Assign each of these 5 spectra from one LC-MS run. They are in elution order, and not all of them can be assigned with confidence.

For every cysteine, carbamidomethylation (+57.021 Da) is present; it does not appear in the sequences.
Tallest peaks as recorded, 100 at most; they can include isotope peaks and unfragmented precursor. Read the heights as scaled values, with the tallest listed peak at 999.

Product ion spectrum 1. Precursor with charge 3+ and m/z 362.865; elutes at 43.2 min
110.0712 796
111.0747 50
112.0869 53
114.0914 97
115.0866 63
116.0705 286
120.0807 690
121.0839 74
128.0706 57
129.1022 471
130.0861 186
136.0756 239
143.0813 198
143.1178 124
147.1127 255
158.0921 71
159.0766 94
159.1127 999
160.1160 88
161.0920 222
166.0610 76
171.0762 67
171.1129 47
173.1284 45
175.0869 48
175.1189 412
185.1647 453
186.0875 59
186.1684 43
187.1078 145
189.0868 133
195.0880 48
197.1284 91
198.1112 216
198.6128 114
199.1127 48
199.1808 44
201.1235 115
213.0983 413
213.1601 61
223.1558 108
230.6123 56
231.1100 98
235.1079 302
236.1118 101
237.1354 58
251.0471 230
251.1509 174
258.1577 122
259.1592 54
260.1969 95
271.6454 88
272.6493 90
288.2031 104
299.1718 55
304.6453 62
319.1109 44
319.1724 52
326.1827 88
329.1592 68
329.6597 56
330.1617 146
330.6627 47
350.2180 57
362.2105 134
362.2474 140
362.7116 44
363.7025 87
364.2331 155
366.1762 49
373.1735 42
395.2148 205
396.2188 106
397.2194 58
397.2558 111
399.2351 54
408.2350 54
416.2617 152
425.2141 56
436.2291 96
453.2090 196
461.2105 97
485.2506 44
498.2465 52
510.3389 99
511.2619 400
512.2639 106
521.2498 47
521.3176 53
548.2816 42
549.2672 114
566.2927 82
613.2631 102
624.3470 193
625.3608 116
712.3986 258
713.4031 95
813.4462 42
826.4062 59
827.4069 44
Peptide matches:
1. SVSTSDIHIK, 0.99
Ions assigned:
147.1127 → y1
260.1969 → y2
397.2558 → y3
510.3389 → y4
625.3608 → y5
712.3986 → y6
813.4462 → y7
187.1078 → b2
129.1022 → y1-H2O
130.0861 → y1-NH3
159.1127 → a2
364.2331 → int(IHI)
366.1762 → int(DIH)
453.2090 → int(SDIH)
110.0712 → immonium H
111.0747 → immonium H iso1
160.1160 → a2 iso1
713.4031 → y6 iso1

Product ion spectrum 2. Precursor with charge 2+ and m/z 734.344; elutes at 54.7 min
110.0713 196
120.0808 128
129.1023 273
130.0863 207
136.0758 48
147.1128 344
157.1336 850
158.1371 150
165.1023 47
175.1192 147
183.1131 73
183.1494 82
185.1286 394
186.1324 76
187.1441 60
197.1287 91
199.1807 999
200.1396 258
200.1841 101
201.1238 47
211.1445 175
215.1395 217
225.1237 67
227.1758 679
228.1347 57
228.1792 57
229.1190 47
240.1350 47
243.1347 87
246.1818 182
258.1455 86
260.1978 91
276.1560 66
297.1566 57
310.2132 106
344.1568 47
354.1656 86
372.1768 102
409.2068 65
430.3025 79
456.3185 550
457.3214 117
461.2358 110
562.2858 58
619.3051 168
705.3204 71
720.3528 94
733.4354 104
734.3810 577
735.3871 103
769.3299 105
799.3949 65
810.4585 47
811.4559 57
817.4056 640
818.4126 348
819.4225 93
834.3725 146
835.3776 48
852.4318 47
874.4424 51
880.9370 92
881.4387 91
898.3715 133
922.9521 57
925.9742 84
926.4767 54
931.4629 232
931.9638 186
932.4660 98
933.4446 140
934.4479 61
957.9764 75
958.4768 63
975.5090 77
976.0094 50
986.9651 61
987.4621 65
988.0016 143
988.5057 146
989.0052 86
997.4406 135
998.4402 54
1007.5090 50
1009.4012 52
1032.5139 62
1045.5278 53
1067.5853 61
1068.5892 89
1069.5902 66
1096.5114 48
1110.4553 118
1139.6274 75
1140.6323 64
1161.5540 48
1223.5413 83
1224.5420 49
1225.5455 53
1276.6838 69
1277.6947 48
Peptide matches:
1. ELEVVEGM[Oxidation]QFDR, 0.75
Ions assigned:
175.1192 → y1
769.3299 → y6
898.3715 → y7
997.4406 → y8
1096.5114 → y9
1225.5455 → y10
243.1347 → b2
372.1768 → b3
834.3725 → y7-CH4SO
933.4446 → y8-CH4SO
1032.5139 → y9-CH4SO
1161.5540 → y10-CH4SO
225.1237 → b2-H2O
354.1656 → b3-H2O
215.1395 → a2
120.0808 → immonium F
835.3776 → y7-CH4SO iso1
934.4479 → y8-CH4SO iso1
998.4402 → y8 iso1

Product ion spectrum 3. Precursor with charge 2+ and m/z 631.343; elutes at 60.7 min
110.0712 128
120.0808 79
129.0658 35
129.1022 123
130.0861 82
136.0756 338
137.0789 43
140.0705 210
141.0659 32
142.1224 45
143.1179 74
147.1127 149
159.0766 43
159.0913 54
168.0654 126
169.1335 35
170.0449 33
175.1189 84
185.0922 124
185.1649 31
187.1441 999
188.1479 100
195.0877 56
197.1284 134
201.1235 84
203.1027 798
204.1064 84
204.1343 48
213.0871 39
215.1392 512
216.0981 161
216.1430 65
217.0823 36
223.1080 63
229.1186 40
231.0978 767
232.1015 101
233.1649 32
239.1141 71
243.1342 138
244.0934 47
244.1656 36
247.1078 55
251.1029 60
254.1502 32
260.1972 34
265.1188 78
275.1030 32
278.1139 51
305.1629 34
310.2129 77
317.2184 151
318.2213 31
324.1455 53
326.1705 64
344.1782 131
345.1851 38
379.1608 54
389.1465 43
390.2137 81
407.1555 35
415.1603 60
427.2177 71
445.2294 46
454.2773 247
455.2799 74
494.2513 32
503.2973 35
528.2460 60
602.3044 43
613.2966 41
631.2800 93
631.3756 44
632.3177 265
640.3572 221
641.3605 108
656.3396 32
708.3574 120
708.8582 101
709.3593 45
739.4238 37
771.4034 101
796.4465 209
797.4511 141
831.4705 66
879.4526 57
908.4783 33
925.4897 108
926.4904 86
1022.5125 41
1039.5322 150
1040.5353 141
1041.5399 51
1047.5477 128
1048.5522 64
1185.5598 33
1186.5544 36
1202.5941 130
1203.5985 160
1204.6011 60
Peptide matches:
1. TLSESGALLWGK, 0.99
Ions assigned:
147.1127 → y1
204.1343 → y2
390.2137 → y3
503.2973 → y4
831.4705 → y8
1047.5477 → y10
215.1392 → b2
129.1022 → y1-H2O
130.0861 → y1-NH3
197.1284 → b2-H2O
187.1441 → a2
216.0981 → int(SGA)
159.0913 → immonium W
188.1479 → a2 iso1
216.1430 → b2 iso1
1048.5522 → y10 iso1

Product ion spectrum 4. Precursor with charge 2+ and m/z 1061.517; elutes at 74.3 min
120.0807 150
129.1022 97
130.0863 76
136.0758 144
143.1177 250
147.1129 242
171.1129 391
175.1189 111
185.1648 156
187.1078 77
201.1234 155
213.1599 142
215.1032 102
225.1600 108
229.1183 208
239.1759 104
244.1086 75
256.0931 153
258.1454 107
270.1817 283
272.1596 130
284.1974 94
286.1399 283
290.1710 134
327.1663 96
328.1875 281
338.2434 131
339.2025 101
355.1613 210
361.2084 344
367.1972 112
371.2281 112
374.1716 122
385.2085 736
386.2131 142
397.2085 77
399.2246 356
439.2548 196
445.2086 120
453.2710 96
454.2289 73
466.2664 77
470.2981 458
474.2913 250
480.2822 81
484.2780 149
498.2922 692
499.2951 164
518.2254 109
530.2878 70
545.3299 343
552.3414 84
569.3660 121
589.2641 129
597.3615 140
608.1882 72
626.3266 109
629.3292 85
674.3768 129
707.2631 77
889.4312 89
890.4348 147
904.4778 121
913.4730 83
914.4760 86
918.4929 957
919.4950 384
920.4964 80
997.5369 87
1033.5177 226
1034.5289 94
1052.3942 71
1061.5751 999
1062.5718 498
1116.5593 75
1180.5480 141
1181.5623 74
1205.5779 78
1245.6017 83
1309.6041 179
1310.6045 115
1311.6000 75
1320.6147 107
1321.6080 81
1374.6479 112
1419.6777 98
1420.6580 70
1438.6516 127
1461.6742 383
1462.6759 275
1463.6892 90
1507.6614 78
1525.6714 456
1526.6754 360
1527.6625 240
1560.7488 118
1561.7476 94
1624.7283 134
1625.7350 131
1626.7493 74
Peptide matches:
1. GLVDLVSEEM[Oxidation]DPFEALAE[Methyl]K, 0.90
Ions assigned:
147.1129 → y1
290.1710 → y2
361.2084 → y3
474.2913 → y4
545.3299 → y5
674.3768 → y6
918.4929 → y8
1033.5177 → y9
1180.5480 → y10
1309.6041 → y11
1438.6516 → y12
1525.6714 → y13
1624.7283 → y14
171.1129 → b2
270.1817 → b3
385.2085 → b4
498.2922 → b5
597.3615 → b6
129.1022 → y1-H2O
130.0863 → y1-NH3
272.1596 → y2-H2O
1116.5593 → y10-CH4SO
1245.6017 → y11-CH4SO
1374.6479 → y12-CH4SO
1461.6742 → y13-CH4SO
1507.6614 → y13-H2O
1560.7488 → y14-CH4SO
367.1972 → b4-H2O
480.2822 → b5-H2O
143.1177 → a2
470.2981 → a5
569.3660 → a6
185.1648 → int(LV-CO)
187.1078 → int(VS)
201.1234 → int(DL-CO)
213.1599 → int(LV)
215.1032 → int(VD)
229.1183 → int(DL)
328.1875 → int(LVD)
374.1716 → int(PFE)
399.2246 → int(ALAE[Methyl])
445.2086 → int(PFEA)
629.3292 → int(PFEALA)
120.0807 → immonium F
386.2131 → b4 iso1
499.2951 → b5 iso1
919.4950 → y8 iso1
920.4964 → y8 iso2
1034.5289 → y9 iso1
1310.6045 → y11 iso1
1311.6000 → y11 iso2
1462.6759 → y13-CH4SO iso1
1463.6892 → y13-CH4SO iso2
1526.6754 → y13 iso1
1561.7476 → y14-CH4SO iso1
1625.7350 → y14 iso1
1626.7493 → y14 iso2

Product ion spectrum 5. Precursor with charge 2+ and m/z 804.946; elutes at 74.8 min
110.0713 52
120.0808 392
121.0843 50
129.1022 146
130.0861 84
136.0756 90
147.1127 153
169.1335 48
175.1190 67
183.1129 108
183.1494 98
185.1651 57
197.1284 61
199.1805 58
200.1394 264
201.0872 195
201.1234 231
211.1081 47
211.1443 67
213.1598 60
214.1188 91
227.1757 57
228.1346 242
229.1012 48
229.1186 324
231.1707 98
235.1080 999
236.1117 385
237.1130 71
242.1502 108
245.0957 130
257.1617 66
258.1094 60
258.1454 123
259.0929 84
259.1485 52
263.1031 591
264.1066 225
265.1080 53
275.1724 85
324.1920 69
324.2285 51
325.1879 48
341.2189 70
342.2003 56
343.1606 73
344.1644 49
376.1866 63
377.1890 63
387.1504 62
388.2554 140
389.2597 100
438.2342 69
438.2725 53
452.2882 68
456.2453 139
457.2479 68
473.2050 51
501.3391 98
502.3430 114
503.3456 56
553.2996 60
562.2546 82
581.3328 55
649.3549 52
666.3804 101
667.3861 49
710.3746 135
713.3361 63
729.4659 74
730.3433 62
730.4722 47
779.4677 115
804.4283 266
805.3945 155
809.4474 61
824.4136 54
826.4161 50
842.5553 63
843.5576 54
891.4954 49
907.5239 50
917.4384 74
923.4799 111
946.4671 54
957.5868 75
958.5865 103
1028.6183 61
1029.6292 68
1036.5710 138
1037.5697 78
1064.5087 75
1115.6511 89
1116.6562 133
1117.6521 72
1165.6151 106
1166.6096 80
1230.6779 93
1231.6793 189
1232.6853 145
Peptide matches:
1. EVLNPILQEEVNIV, 0.99
Ions assigned:
231.1707 → y2
229.1186 → b2
342.2003 → b3
456.2453 → b4
553.2996 → b5
666.3804 → b6
779.4677 → b7
907.5239 → b8
1036.5710 → b9
1165.6151 → b10
213.1598 → y2-H2O
211.1081 → b2-H2O
324.1920 → b3-H2O
438.2342 → b4-H2O
649.3549 → b6-NH3
201.1234 → a2
457.2479 → b4 iso1
667.3861 → b6 iso1
1037.5697 → b9 iso1
1166.6096 → b10 iso1

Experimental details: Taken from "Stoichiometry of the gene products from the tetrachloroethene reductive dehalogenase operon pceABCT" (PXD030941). Sample origin: Dehalobacter restrictus. The peptides come from proteins digested with trypsin. Instrument = Orbitrap Exploris 480; fragmentation = HCD.